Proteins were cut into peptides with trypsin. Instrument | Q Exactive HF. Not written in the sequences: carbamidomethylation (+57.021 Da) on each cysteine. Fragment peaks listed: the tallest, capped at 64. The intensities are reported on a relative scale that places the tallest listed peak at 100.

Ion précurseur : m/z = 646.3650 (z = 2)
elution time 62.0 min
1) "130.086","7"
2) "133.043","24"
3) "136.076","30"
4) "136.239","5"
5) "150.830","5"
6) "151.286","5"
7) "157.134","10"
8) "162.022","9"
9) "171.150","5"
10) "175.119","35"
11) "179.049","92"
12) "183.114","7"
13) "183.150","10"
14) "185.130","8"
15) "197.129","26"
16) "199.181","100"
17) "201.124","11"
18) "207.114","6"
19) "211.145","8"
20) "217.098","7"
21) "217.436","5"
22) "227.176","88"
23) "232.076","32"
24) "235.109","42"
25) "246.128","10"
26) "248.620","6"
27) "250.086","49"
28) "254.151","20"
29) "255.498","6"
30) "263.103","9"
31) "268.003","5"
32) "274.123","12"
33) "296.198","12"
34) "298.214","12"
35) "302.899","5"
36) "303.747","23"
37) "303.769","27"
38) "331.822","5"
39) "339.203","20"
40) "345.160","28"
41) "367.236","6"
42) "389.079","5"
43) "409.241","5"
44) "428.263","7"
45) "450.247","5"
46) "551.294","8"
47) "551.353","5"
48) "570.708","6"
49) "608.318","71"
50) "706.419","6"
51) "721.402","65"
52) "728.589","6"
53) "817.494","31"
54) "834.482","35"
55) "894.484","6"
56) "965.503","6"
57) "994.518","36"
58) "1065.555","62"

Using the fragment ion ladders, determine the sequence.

Taking the precursor at m/z 646.3650 with its charge of 2+, we get a neutral mass of 1290.715 Da.

y series, reading in from the C-terminus, initial value water plus a proton (19.018):
y1 175.119: +156.101 = R
y3 450.247: +275.128 = perhaps F + Q, or K + M(+15.99) (order unknown)
y4 551.294: +101.047 = T
y5 608.318: +57.024 = G
y6 721.402: +113.084 = L/I
y7 834.482: +113.080 = L/I
y8 994.518: +160.036 = C(+57.02)
y9 1065.555: +71.037 = A
Last y -> MH+ (whole peptide): 226.17 = a mass that would fit L/I + L/I

From a start of one proton (1.007), the b ions read from the N-terminal end:
b2 227.176: +226.169 = a mass that would fit L/I + L/I
b3 298.214: +71.038 = A

That gives [226.169]ACLLGT[275.128]R; these steps do not settle the rest. Read L as L or I.

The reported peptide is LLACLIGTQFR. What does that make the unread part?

226.169 = LL (calculated 226.168)
275.128 = QF (calculated 275.127)
Calculated mass 1290.712 Da; observed 1290.715 Da.

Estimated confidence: 0.99
Peak labels:
  175.12 y1
  450.25 y3
  551.29 y4
  608.32 y5
  721.40 y6
  834.48 y7
  994.52 y8
  1065.56 y9
  227.18 b2
  298.21 b3
  199.18 a2
  157.13 int(LA-CO)
  185.13 int(LA)
  232.08 int(AC)
  246.13 int(CL-CO)
  274.12 int(CL)
  345.16 int(LAC)
  133.04 immonium C(cam)